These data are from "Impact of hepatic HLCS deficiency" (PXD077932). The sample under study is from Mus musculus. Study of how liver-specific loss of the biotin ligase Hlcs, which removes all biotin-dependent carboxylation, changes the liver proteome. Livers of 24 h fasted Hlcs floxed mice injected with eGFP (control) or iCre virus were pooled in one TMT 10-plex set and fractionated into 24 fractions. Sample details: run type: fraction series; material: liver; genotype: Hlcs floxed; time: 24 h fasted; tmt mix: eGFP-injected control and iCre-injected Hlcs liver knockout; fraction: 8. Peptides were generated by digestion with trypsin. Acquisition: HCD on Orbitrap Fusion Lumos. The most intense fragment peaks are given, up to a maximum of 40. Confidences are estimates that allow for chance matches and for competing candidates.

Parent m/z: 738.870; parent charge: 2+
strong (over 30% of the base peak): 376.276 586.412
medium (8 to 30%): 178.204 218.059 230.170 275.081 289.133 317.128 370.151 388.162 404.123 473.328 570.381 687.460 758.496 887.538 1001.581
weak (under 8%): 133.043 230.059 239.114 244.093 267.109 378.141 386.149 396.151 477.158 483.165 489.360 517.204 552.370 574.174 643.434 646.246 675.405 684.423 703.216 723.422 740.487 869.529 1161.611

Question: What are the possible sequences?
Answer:
  SYHEEFNPPK[TMT6plex] (0.99)

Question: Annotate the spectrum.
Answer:
- cleaved tag, 230.170
- b3-18, 370.151
- y1, 376.276
- internal HEE-18, 378.141
- b3, 388.162
- internal HEE, 396.151
- y2, 473.328
- b4, 517.204
- y3-18, 552.370
- y3, 570.381
- b5, 646.246
- y4, 684.423

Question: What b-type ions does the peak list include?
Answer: b3, b4 and b5.

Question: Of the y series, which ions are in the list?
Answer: y1, y2, y3 and y4.